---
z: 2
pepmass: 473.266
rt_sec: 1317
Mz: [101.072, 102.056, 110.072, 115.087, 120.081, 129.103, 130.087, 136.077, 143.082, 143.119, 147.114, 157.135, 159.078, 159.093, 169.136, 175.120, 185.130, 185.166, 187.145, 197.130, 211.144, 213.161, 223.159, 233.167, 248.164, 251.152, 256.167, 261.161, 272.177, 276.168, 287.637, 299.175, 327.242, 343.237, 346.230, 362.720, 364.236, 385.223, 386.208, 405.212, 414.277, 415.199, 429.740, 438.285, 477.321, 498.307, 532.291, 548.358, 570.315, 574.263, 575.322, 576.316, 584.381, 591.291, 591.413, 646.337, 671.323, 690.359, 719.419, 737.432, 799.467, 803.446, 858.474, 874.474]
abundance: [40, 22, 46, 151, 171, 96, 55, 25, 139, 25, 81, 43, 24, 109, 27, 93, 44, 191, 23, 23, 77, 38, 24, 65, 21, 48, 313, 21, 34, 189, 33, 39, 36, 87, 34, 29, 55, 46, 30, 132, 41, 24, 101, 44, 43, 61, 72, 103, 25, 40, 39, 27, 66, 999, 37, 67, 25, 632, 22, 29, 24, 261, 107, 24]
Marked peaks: 102.056 [Imm-E], 115.087 [a2], 143.082 [b2], 157.135 [internal AL-CO], 159.093 [Imm-W], 175.120 [y1], 185.130 [internal AL], 185.166 [internal LV-CO], 213.161 [internal LV], 256.167 [b3], 276.168 [y2], 287.637 [y4-NH3++], 405.212 [y3], 415.199 [internal VWE], 574.263 [y4-NH3], 591.291 [y4], 690.359 [y5], 803.446 [y6], 874.474 [y7]
Peptide candidates:
  AALVWETR, 0.99
Modified residues: none; Chemical formula: C43H68N12O12; Theoretical neutral mass: 944.5080 Da; Share of listed intensity explained: 61%; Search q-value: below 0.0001; From protein: Xanthine and CO dehydrogenases maturation factor, XdhC/CoxF (DEACI_2474, A0A8S0Y391); Species: Acididesulfobacillus acetoxydans; Neutral mass: 944.517 Da
Likely interfering peptide: HLIIAAGGTGLAPVK (3+, m/z 473.29): 147.114 [y1], 251.152 [b2], 343.237 [y3], 364.236 [b3], 477.321 [b4], 548.358 [b5], 584.381 [y6], 799.467 [y9]

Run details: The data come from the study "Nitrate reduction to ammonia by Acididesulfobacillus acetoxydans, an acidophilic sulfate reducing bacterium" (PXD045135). The sample was sourced from Acididesulfobacillus acetoxydans. Recorded for this sample: strain: DSM 29876; material: cells; medium: anoxic basal medium with glycerol and yeast extract; time: mid-exponential phase; treatment: nitrate as electron acceptor (20 mM nitrate). Digest: trypsin. Spectra were recorded on Orbitrap Exploris 480 using HCD fragmentation.